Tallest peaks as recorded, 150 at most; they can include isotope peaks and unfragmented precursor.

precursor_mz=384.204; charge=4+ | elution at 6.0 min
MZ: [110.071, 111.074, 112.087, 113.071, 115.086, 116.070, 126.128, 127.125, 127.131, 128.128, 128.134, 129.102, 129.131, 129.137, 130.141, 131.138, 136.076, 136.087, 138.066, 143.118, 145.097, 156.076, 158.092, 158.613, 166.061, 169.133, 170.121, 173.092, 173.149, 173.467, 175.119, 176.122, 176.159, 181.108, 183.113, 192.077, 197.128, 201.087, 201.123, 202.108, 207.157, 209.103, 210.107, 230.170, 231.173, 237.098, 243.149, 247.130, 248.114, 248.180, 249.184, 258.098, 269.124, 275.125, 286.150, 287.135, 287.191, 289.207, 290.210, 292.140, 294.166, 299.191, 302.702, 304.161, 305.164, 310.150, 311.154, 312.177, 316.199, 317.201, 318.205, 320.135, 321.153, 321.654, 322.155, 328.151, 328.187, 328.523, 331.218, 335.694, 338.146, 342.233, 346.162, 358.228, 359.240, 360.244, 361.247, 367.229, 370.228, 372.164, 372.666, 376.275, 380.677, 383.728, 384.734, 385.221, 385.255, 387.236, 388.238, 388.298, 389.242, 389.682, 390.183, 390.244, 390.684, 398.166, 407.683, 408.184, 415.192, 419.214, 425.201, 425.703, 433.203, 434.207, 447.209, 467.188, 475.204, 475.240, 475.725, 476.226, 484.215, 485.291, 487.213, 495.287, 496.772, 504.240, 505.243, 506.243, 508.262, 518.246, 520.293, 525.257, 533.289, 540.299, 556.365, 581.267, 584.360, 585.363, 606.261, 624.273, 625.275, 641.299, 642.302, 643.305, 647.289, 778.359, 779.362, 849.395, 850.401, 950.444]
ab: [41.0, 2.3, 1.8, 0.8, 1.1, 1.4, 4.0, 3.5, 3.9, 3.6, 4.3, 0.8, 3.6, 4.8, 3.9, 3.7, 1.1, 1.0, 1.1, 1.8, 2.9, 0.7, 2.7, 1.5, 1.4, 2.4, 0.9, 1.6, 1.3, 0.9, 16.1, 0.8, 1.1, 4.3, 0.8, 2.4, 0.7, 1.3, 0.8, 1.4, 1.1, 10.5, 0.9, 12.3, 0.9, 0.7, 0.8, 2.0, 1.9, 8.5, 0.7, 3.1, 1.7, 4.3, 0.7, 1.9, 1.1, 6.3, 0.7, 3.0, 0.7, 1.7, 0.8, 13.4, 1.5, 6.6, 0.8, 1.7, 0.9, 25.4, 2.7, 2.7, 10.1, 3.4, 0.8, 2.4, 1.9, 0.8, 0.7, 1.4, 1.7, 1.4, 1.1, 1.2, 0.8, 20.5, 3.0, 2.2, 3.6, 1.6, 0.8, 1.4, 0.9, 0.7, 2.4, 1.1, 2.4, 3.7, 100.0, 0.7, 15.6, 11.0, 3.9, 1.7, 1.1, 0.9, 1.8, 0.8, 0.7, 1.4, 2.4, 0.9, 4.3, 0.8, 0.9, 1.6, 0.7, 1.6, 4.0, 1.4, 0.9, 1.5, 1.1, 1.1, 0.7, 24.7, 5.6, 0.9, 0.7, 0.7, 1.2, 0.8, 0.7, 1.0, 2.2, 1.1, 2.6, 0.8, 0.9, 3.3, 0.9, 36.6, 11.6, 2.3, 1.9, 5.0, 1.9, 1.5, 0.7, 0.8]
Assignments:
175.12	y1
304.16	y2
433.20	y3
504.24	y4
641.30	y5
321.15	y5^2
778.36	y6
389.68	y6^2
849.40	y7
425.20	y7^2
950.44	y8
475.73	y8^2
525.26	y9^2
317.20	b1
388.24	b2
485.29	b3
584.36	b4
158.09	y1-NH3
286.15	y2-H2O
287.14	y2-NH3
415.19	y3-H2O
487.21	y4-NH3
624.27	y5-NH3
380.68	y6-H2O^2
370.23	b2-H2O
289.21	a1
360.24	a2
556.37	a4
145.10	int. TA-CO
169.13	int. PV-CO
173.09	int. TA
181.11	int. AH-CO
183.11	int. VT-H2O
197.13	int. PV
201.09	int. AE
201.12	int. VT
209.10	int. AH
247.13	int. HH-CO
275.13	int. HH
292.14	int. TAH-H2O
310.15	int. TAH
320.14	int. HAE-H2O
338.15	int. HAE
346.16	int. AHH
447.21	int. TAHH
467.19	int. HAEE
475.20	int. HHAE
110.07	immonium H
112.09	immonium R-NH3
230.17	cleaved tag
126.13	reporter ion
127.13	reporter ion
127.13	reporter ion
128.13	reporter ion
128.13	reporter ion
129.13	reporter ion
129.14	reporter ion
130.14	reporter ion
131.14	reporter ion
111.07	immonium H M+1
176.12	y1 M+1
210.11	int. AH M+1
231.17	cleaved tag M+1
290.21	a1 M+1
305.16	y2 M+1
311.15	int. TAH M+1
318.21	b1 M+1
321.65	y5^2 M+1
322.16	y5^2 M+2
361.25	a2 M+1
389.24	b2 M+1
390.18	y6^2 M+1
390.24	b2 M+2
390.68	y6^2 M+2
425.70	y7^2 M+1
434.21	y3 M+1
476.23	y8^2 M+1
505.24	y4 M+1
506.24	y4 M+2
585.36	b4 M+1
625.28	y5-NH3 M+1
642.30	y5 M+1
643.31	y5 M+2
779.36	y6 M+1
850.40	y7 M+1
Proposed sequence: [+229.1629]-SAPVTAHHAEER, probability 99%
Modifications: a TMT 6/10/11-plex tag on the N-terminus; Theoretical neutral mass: 1532.7898 Da; Intensity explained: 85%; Taxon: Chaetomium thermophilum; Measured neutral mass: 1532.787 Da

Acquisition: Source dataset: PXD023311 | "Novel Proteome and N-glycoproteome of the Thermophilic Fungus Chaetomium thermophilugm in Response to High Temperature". The sample was prepared from Thermochaetoides thermophila. Experimental condition: strain: CGMCC 3.17990; material: mycelium; medium: CCM medium; time: 3 days growth; temperature: 30, 50 and 55 °C mixed in one TMT set; fraction: 5. enzyme=trypsin. Acquisition: HCD on Q Exactive Plus.